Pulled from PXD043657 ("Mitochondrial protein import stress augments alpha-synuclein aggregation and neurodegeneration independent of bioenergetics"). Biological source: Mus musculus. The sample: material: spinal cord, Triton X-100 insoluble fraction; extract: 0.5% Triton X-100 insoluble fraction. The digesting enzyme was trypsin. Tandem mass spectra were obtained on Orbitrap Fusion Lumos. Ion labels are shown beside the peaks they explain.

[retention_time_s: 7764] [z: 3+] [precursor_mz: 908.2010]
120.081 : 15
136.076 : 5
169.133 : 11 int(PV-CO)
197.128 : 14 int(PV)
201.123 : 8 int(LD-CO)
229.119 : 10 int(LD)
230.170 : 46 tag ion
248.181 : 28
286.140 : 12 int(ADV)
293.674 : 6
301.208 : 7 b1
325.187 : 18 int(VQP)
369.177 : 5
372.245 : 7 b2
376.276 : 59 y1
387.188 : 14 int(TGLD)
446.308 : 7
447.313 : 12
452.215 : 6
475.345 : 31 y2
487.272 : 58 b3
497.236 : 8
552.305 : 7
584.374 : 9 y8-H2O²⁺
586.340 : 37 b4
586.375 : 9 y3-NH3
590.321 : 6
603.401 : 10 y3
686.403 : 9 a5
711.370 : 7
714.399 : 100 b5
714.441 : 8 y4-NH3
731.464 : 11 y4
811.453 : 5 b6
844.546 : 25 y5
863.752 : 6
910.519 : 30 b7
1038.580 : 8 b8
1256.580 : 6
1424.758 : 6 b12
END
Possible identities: {"(tmt)-AADVQPVQTGLDLLDILQQVK(tmt)": 0.99}
Modifications: a TMT 6/10/11-plex tag on the N-terminus and a TMT 6/10/11-plex tag on K21
Formula: C116[13C]8H210N28[15N]2O37
Monoisotopic mass: 2721.5682 Da
Mass error: +4.8 ppm
Explained intensity: 82%
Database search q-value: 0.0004
Organism: Mus musculus
Precursor neutral mass: 2721.581 Da